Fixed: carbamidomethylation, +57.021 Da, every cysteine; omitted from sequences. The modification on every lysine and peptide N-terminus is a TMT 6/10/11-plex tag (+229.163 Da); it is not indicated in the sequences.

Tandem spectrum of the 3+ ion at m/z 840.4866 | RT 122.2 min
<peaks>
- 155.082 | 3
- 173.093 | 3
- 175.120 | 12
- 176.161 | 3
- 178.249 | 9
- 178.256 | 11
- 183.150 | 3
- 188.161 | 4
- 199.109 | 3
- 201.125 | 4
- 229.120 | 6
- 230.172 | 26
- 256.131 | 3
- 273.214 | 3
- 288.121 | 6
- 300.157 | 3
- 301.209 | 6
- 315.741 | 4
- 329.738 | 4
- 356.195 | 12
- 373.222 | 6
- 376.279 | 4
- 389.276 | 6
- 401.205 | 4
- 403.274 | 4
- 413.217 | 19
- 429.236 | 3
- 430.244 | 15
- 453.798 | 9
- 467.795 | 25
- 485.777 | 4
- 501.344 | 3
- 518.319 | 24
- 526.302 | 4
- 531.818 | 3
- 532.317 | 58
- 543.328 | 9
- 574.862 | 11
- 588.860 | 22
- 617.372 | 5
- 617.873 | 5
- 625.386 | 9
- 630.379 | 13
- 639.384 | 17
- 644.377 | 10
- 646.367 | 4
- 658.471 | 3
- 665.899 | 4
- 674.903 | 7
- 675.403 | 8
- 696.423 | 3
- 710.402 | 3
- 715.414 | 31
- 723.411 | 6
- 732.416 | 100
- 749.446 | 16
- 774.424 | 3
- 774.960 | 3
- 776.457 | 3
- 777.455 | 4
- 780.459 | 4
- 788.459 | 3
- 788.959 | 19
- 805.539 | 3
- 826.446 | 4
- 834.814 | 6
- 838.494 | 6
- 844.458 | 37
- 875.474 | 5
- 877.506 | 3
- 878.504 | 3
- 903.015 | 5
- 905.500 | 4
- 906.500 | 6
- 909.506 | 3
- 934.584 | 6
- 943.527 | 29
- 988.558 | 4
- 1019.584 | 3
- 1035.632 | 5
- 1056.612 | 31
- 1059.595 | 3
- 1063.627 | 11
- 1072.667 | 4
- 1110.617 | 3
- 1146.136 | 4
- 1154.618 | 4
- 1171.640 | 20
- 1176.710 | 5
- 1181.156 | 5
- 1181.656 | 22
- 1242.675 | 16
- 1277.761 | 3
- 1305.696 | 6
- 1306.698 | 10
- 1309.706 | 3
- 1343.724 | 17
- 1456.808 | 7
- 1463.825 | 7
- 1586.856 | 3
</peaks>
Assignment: AKFEELTADLVEATLGPTR, confident
Mods: only the fixed ones
Share of listed intensity explained: 73%
Cleavages seen: 17 of 18
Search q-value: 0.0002
Organism: Desulfitobacterium hafniense
Observed mass: 2518.438 Da
Order taken from the database: P17-T18
Interpreted peaks: y1 at 175.12, y3 at 373.22, y4 at 430.24, y5 at 543.33, y6 at 644.38, y7 at 715.41, y8 at 844.46, y9 at 943.53, y10 at 1056.61, y11 at 1171.64, y12 at 1242.68, y13 at 1343.72, y14 at 1456.81, b1 at 301.21, b2 at 658.47, b2++ at 329.74, b3 at 805.54, b3++ at 403.27, b4 at 934.58, b4++ at 467.80, b5 at 1063.63, b5++ at 532.32, b6 at 1176.71, b6++ at 588.86, b7 at 1277.76, b7++ at 639.38, b8++ at 674.90, b9 at 1463.83, b9++ at 732.42, b10++ at 788.96, b11++ at 838.49, b12++ at 903.02, y3-NH3 at 356.20, y4-NH3 at 413.22, y5-NH3 at 526.30, y8-H2O at 826.45, y11-NH3 at 1154.62, b7-H2O++ at 630.38, b8-H2O++ at 665.90, b9-H2O++ at 723.41, a1 at 273.21, a5 at 1035.63, precursor-NH3+++ at 834.81, internal GP at 155.08, internal TA at 173.09, internal PT at 199.11, internal DL-CO at 201.13, internal DL at 229.12, internal GPT at 256.13, internal TAD at 288.12, internal ADL at 300.16, internal LTAD at 401.21, intact tag at 230.17, b8++ isotope at 675.40

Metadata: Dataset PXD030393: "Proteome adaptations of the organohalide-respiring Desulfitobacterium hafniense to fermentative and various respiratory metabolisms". The sample derives from Desulfitobacterium hafniense DCB-2. Sample details: strain: DCB-2; material: cells; extract: OFF-Gel peptide fraction; fraction: 02. Proteolytic enzyme: trypsin. Acquired on Orbitrap Fusion Lumos with HCD.